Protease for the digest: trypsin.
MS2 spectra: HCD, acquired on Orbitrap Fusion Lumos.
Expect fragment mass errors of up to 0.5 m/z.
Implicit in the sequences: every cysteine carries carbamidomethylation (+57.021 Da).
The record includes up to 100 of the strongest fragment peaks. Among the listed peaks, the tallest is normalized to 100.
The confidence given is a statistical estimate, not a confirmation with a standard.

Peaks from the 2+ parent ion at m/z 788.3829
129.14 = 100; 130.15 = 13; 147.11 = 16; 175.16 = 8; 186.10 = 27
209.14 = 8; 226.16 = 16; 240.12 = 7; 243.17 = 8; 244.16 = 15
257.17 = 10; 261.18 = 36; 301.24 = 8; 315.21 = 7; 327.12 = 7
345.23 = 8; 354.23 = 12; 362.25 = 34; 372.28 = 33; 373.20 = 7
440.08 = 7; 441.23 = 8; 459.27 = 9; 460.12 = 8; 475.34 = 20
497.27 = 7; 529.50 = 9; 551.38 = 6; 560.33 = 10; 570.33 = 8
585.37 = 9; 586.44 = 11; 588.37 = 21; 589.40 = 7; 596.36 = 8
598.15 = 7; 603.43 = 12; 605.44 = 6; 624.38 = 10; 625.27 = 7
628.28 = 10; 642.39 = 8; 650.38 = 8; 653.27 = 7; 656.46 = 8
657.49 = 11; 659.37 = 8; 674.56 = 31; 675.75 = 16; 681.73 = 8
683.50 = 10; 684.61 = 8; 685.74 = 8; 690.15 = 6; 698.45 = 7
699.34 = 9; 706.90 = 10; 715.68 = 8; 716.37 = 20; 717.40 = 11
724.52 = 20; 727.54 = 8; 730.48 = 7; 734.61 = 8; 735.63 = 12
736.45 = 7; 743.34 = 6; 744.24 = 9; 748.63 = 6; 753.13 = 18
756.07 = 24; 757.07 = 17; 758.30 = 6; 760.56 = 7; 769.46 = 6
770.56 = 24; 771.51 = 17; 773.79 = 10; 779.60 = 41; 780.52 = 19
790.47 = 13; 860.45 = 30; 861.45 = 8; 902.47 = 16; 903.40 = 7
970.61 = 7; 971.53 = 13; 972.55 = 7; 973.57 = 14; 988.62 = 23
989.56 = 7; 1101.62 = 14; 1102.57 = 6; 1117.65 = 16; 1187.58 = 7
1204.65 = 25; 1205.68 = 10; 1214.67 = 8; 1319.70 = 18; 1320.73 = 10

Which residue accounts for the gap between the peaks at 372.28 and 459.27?
With a residue mass of 87.03, serine (S) matches the gap of 86.99.

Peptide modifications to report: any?
No, none.

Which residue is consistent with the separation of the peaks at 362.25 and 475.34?
Gap: 113.09 | Match: leucine or isoleucine (L/I) | Residue mass: 113.08

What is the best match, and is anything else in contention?
AGKDSEQADAQLTNK
Confidence: 99%

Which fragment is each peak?
129.14 b2
147.11 y1
240.12 b3-NH3
243.17 y2-H2O
244.16 y2-NH3
257.17 b3
261.18 y2
345.23 y3-NH3
354.23 b4-H2O
362.25 y3
372.28 b4
373.20 b4 M+1
441.23 b5-H2O
459.27 b5
475.34 y4
560.33 a6
570.33 b6-H2O
585.37 y5-H2O
586.44 y5-NH3
588.37 b6
589.40 b6 M+1
603.43 y5
656.46 y6-H2O
674.56 y6
675.75 y6 M+1
698.45 b7-H2O
699.34 b7-NH3
716.37 b7
717.40 b7 M+1
724.52 y13++
753.13 y14++
769.46 b8-H2O
779.60 p-H2O++
860.45 y8
861.45 y8 M+1
902.47 b9
903.40 b9 M+1
970.61 y9-H2O
971.53 y9-NH3
972.55 y9-NH3 M+1
973.57 b10
988.62 y9
989.56 y9 M+1
1101.62 b11
1102.57 b11 M+1
1117.65 y10
1187.58 y11-NH3
1204.65 y11
1205.68 y11 M+1
1214.67 b12
1319.70 y12
1320.73 y12 M+1

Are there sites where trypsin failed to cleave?
The enzyme failed to cut after K3, giving a count of 1.

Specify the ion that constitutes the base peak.
m/z 129.14 is due to b2, that is, the first 2 residues (AG), charge 1+.

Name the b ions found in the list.
b2, b3, b4, b5, b6, b7, b9, b10, b11 and b12.

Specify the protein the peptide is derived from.
Uncharacterized protein (A0A913X7X5), residues 349 to 363.